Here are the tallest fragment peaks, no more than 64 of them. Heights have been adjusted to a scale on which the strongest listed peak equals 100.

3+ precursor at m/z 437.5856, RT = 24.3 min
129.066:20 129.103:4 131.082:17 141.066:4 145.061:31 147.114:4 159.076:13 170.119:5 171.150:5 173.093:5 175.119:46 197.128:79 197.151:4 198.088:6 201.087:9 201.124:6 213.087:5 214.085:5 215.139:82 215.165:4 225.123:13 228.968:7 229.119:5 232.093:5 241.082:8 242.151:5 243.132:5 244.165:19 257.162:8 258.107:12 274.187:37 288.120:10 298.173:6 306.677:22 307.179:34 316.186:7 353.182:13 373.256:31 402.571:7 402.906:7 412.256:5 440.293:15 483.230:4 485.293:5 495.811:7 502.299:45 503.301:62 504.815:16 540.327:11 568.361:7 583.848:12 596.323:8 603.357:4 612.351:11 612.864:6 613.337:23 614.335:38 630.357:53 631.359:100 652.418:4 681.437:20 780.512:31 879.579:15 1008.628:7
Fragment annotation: 147.114 is y1 +K; 244.165 is y2 +P; 412.256 is y4 +PA; 568.361 is y5 +R; 681.437 is y6 +L; 780.512 is y7 +V; 879.579 is y8 +V; 440.293 is y8++; 1008.628 is y9 +E; 504.815 is y9++; 540.327 is y10++ +A; 583.848 is y11++ +S; 612.351 is y12++ +G; 145.061 is b2 +SG; 232.093 is b3 +S; 129.103 is y1-H2O; 298.173 is y3-NH3; 495.811 is y9-H2O++; 603.357 is y12-H2O++; 214.085 is b3-H2O; 288.120 is int. SAE
Sequence: SGSAEVVLRPAPK (99%)
Modifications: none; Theoretical neutral mass: 1309.7354 Da; Share of listed intensity explained: 22%; Bonds covered: 11 of 12; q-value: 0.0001; Measured neutral mass: 1309.735 Da; Order not fixed by the main ion series: P10-A11

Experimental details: Sample conditions: organism: Metallosphaera javensis; material: whole cells; treatment: none (host monoculture). enzyme=trypsin. MS instrument: Orbitrap Exploris 480 | fragmentation: HCD.